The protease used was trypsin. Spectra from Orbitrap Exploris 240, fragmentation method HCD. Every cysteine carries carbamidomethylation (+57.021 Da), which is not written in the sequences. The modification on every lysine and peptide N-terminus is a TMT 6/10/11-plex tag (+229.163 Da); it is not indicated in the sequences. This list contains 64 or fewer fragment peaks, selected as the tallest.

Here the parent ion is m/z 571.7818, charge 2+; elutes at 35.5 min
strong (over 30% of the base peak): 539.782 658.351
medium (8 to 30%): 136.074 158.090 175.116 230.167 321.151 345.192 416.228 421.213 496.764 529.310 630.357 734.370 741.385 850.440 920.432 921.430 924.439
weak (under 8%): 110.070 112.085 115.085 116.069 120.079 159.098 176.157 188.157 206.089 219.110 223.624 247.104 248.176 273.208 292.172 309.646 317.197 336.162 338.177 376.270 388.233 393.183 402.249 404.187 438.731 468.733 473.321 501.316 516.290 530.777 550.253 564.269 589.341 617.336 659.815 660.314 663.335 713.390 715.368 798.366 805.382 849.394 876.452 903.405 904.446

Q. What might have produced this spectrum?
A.
1. DALEM[+15.9949]YR: secure

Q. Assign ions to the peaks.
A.
y1 +R 175.116
y2 +Y 338.177
y6 798.366
b1 +D 345.192
b2 +A 416.228
b3 +L 529.310
b4 +E 658.351
b5 +M[+15.9949] 805.382
y1-NH3 158.090
y2-NH3 321.151
y3-CH4SO 421.213
y4-CH4SO 550.253
y5-CH4SO 663.335
y6-CH4SO 734.370
b5-CH4SO 741.385
b6-CH4SO 904.446
a1 317.197
a2 388.233
a3 501.316
a4 630.357
p-CH4SO^2+ 539.782
Imm-R-NH3 112.085
Imm-Y 136.074
cleaved tag 230.167

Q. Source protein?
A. Diacylglycerol kinase iota (Dgki, D3YWQ0), residues 411 to 417.

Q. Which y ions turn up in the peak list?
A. y1, y2 and y6.

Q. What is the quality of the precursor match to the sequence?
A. That is an error of -13.1 ppm, since the calculated m/z is 571.7893.